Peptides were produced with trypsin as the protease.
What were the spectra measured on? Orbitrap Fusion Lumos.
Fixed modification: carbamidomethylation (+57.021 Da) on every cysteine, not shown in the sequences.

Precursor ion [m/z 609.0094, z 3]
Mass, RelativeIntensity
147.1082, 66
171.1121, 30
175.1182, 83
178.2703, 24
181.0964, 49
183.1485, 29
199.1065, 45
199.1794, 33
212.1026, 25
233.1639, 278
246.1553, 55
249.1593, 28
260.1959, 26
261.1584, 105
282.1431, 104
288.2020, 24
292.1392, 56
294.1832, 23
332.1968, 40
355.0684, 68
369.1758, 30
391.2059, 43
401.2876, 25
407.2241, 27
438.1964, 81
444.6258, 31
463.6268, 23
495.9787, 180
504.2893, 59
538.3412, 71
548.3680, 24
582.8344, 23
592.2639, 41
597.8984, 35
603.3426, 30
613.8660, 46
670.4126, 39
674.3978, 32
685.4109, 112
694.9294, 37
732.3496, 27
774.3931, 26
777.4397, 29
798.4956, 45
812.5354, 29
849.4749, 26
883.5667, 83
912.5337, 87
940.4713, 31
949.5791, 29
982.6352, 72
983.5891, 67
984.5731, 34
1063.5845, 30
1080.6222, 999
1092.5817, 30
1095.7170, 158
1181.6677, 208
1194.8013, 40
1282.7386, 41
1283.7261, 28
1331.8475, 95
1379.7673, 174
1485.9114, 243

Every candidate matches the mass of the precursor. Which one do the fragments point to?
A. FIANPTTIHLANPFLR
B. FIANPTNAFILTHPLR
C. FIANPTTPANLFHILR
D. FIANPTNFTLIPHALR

It is C, FIANPTTPANLFHILR. How many b and y ions match? 8 for A, 7 for B, 14 for C and 7 for D.

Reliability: secure
Matched peaks:
- 171.1121: int PT-CO
- 175.1182: y1+
- 181.0964: int PT-H2O
- 199.1065: int PT
- 212.1026: int NP
- 233.1639: a2+
- 261.1584: b2+
- 288.2020: y2+
- 332.1968: b3+
- 401.2876: y3+
- 538.3412: y4+
- 582.8344: y10-NH3++
- 603.3426: precursor-NH3+++
- 685.4109: y5+
- 798.4956: y6+
- 912.5337: y7+
- 983.5891: y8+
- 1063.5845: y9-NH3+
- 1080.6222: y9+
- 1181.6677: y10+
- 1282.7386: y11+
- 1379.7673: y12+